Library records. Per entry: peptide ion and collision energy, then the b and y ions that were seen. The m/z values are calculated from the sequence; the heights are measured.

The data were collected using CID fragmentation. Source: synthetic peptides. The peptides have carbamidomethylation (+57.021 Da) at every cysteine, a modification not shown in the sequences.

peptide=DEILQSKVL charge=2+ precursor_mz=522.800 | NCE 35
- 231.170;16 = y2
- 245.077;9 = b2
- 344.224;2 = y6^2+
- 358.161;11 = b3
- 359.265;4 = y3
- 400.766;3 = y7^2+
- 407.719;14 = b7^2+
- 446.297;9 = y4
- 457.253;71 = b8^2+
- 471.245;8 = b4
- 574.356;11 = y5
- 599.304;7 = b5
- 686.336;6 = b6
- 687.440;17 = y6
- 800.524;8 = y7
- 814.430;54 = b7
- 913.499;100 = b8

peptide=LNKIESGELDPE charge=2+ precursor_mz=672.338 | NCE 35
- 228.134;1 = b2
- 245.113;43 = y2
- 356.229;3 = b3
- 360.140;10 = y3
- 469.313;7 = b4
- 473.224;3 = y4
- 550.285;3 = b10^2+
- 558.775;1 = y10^2+
- 598.356;24 = b5
- 602.267;2 = y5
- 615.796;2 = y11^2+
- 659.288;3 = y6
- 685.388;5 = b6
- 742.409;3 = b7
- 746.320;14 = y7
- 871.452;10 = b8
- 875.363;7 = y8
- 984.536;19 = b9
- 988.447;6 = y9
- 1099.563;100 = b10
- 1116.542;5 = y10

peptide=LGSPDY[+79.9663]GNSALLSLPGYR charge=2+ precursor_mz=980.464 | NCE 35
- 338.182;1 = y2
- 395.204;2 = y3
- 470.225;2 = b5
- 492.257;100 = y4
- 605.341;33 = y5
- 692.373;71 = y6
- 713.254;2 = b6
- 745.856;1 = y13^2+
- 770.276;1 = b7
- 803.369;2 = y14^2+
- 805.457;44 = y7
- 851.895;83 = y15^2+
- 884.319;4 = b8
- 895.411;21 = y16^2+
- 918.541;25 = y8
- 923.922;2 = y17^2+
- 971.351;11 = b9
- 989.578;11 = y9
- 1042.388;4 = b10
- 1076.610;12 = y10
- 1155.472;10 = b11
- 1190.653;4 = y11
- 1247.674;12 = y12
- 1268.556;20 = b12
- 1355.588;7 = b13
- 1468.672;23 = b14
- 1490.704;7 = y13
- 1605.731;2 = y14
- 1785.809;2 = b17

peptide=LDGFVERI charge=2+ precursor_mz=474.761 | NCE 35
- 229.118;37 = b2
- 286.140;8 = b3
- 288.203;11 = y2
- 332.195;2 = y5^2+
- 360.706;9 = y6^2+
- 409.214;52 = b7^2+
- 417.246;75 = y3
- 418.219;36 = y7^2+
- 433.208;23 = b4
- 516.314;100 = y4
- 532.277;13 = b5
- 661.319;4 = b6
- 663.382;8 = y5
- 720.404;73 = y6
- 817.420;21 = b7
- 835.431;13 = y7